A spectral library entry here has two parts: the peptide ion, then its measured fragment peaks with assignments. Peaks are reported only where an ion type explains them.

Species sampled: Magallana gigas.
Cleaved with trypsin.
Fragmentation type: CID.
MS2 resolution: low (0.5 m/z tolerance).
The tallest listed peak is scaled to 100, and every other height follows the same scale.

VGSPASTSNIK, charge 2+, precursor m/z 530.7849
244.19 4 b3
409.47 43 y8^2
412.38 2 b5
443.97 72 y9-18^2
452.96 25 y9^2
521.93 100 p-18^2
649.44 7 y6
650.40 2 y6 M+1
687.57 16 b8
688.57 4 b8 M+1
720.47 2 y7
817.53 15 y8
818.52 5 y8 M+1
904.57 2 y9
905.51 1 y9 M+1
961.51 2 y10
ID confidence: high, 99%

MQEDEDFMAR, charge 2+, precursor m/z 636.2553
243.12 7 b2-17
246.20 5 y2
260.17 24 b2
377.38 8 y3
389.17 14 b3
390.27 3 b3 M+1
504.23 10 b4
505.16 2 b4 M+1
524.27 16 y4
525.26 4 y4 M+1
562.01 17 y9-18^2
570.89 23 y9^2
615.31 3 b5-18
627.15 15 p-18^2
748.37 6 b6
749.26 3 b6 M+1
768.35 14 y6
769.45 3 y6 M+1
877.34 2 b7-18
883.40 33 y7
884.41 12 y7 M+1
895.37 3 b7
994.39 7 y8-18
1012.39 100 y8
1013.36 41 y8 M+1
1026.36 3 b8
1097.42 4 b9
1123.47 4 y9-17
1140.48 4 y9
1141.44 3 y9 M+1
ID confidence: high, 99%

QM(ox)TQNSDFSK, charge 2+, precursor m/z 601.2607
496.28 2 y4
566.34 4 y5-17
567.44 2 y5-17 M+1
583.47 24 y5
592.37 100 p-18^2
697.35 6 y6
698.34 2 y6 M+1
926.43 3 y8
927.39 1 y8 M+1
ID confidence: high, 99%

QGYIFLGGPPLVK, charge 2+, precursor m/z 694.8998
349.25 5 b3
445.26 7 b4-17
446.28 2 b4-17 M+1
462.28 3 b4
553.40 9 y5
554.40 2 y5 M+1
592.31 12 b5-17
593.26 3 b5-17 M+1
609.40 3 b5
610.46 10 y6
611.49 3 y6 M+1
667.46 36 y7
668.48 8 y7 M+1
686.10 100 p-18^2
705.40 3 b6-17
706.35 1 b6-17 M+1
722.42 5 b6
723.39 2 b6 M+1
762.47 3 b7-17
763.40 2 b7-17 M+1
779.42 2 b7
780.55 15 y8
781.54 4 y8 M+1
819.54 2 b8-17
836.39 3 b8
927.62 18 y9
928.62 8 y9 M+1
1040.64 6 y10
1041.63 3 y10 M+1
1242.66 3 b12
ID confidence: high, 99%

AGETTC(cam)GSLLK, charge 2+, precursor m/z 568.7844
258.17 3 b3
260.32 4 y2
359.34 7 b4
517.31 13 y5
524.38 10 y10-18^2
533.37 9 y10^2
559.52 100 p-18^2
677.41 18 y6
678.39 6 y6 M+1
778.49 20 y7
779.49 7 y7 M+1
879.50 15 y8
880.48 6 y8 M+1
990.46 8 b10
ID confidence: high, 99%

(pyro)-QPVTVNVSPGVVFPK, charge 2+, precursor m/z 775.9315
391.28 40 y3
490.31 38 y4 or b5-18
508.18 25 b5
509.32 9 b5 M+1
721.43 68 b7
722.41 35 b7 M+1
743.50 45 y7
744.53 28 y7 M+1
767.11 49 p-18^2
808.35 21 b8
809.44 9 b8 M+1
830.51 100 y8
831.50 48 y8 M+1
929.55 18 y9
930.52 11 y9 M+1
1043.59 74 y10
1061.71 11 b11
1160.61 21 b12
1161.59 10 b12 M+1
1307.63 14 b13
1308.79 8 b13 M+1
ID confidence: high, 99%